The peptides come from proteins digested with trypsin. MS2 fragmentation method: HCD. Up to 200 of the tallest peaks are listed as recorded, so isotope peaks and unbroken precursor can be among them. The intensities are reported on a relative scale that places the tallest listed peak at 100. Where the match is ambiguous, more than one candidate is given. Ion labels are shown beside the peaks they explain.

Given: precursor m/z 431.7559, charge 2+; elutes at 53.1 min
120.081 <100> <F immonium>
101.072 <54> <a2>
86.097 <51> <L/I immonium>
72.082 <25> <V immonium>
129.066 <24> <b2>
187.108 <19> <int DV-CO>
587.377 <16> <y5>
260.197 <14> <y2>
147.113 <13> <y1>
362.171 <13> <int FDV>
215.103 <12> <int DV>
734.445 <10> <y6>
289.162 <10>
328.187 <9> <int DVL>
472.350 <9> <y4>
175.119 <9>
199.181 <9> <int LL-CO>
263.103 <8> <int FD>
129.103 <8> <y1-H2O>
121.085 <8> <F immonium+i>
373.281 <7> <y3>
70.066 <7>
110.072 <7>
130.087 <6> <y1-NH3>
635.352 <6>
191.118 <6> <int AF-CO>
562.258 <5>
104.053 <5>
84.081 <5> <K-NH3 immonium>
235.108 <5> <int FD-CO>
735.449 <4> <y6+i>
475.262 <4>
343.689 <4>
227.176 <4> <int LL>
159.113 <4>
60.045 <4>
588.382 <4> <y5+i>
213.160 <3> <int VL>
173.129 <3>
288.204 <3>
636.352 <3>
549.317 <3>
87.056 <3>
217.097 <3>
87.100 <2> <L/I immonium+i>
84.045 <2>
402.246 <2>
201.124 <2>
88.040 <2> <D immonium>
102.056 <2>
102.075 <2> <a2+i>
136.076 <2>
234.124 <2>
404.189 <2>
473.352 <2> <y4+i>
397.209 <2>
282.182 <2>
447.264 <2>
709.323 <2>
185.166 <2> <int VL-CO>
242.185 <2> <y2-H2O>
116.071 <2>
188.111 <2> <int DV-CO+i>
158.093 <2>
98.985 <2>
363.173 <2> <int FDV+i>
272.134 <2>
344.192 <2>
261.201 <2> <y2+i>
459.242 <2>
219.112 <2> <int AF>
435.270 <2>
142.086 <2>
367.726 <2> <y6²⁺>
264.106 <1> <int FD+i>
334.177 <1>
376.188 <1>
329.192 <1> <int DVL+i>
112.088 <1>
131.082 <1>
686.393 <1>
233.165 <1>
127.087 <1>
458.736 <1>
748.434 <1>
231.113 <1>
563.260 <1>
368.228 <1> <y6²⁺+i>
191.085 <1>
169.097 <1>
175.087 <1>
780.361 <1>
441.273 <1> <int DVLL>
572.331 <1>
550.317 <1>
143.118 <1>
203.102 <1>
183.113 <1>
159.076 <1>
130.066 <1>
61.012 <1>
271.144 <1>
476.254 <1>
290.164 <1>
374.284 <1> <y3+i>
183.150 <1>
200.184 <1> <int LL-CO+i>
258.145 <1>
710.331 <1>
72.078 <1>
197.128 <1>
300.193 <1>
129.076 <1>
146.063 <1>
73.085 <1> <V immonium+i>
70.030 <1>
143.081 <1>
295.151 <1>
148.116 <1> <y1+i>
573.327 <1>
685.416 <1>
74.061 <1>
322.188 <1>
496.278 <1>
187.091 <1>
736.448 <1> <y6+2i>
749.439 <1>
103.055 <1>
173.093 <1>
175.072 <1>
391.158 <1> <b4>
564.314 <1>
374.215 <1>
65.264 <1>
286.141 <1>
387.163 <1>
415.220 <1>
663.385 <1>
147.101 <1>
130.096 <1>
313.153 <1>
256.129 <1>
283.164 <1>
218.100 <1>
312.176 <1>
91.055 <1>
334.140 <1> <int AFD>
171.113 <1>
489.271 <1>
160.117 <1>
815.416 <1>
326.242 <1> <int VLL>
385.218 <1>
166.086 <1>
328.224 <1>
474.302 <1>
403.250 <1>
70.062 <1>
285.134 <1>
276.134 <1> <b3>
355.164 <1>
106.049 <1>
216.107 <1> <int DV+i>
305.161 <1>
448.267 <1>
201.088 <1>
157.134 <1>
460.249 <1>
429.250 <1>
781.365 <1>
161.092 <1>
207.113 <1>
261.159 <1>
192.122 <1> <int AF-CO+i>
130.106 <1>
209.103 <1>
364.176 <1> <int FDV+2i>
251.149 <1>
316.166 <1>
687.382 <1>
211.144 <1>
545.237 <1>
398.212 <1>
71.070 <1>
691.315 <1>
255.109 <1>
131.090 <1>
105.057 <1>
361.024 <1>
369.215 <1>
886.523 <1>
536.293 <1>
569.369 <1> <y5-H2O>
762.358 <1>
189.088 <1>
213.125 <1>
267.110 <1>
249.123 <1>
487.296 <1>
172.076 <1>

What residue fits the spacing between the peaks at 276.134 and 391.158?
The two peaks differ by 115.024; this matches aspartate (D), residue mass 115.027.

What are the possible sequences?
* GAFDVLLK (0.99)